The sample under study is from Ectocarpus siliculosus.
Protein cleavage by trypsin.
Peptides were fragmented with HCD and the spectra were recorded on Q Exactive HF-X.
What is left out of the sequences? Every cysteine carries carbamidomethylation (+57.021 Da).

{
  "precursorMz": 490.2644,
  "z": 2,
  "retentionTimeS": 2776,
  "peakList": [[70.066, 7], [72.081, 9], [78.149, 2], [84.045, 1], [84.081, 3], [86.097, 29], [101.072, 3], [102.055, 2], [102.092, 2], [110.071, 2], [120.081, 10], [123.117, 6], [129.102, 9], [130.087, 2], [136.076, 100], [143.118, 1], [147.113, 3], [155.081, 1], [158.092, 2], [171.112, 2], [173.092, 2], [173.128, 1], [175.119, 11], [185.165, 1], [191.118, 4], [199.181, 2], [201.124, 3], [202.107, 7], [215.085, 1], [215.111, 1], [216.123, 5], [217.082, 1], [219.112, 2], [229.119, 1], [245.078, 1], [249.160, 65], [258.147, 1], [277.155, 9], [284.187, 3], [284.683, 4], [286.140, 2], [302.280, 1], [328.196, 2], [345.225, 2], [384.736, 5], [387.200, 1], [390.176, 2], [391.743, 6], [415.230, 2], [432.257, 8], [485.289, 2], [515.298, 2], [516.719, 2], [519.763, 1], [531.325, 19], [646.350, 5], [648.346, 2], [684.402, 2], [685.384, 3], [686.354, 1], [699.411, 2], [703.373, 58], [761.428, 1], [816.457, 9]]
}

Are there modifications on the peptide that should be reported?
No, none to report.

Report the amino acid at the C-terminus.
Residue: arginine (R).

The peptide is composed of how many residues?
Residue count: 9.

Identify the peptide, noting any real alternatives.
YLGDVSGIR
Confidence in the match: near certain

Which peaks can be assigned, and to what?
136.08 -> imm(Y), 249.16 -> a2, 703.37 -> y7, 86.10 -> imm(L/I), 531.33 -> y5, 175.12 -> y1, 277.16 -> b2, 816.46 -> y8, 72.08 -> imm(V), 432.26 -> y4, 646.35 -> y6, 345.23 -> y3, 158.09 -> y1-NH3, 415.23 -> y4-NH3, 171.11 -> internal-LG, 328.20 -> y3-NH3, 286.14 -> internal-LGD, 258.15 -> internal-SGI, 143.12 -> internal-LG-CO

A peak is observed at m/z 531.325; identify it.
The peak at m/z 531.325 is the ion y5, which here means the last 5 residues (VSGIR), charge 1+.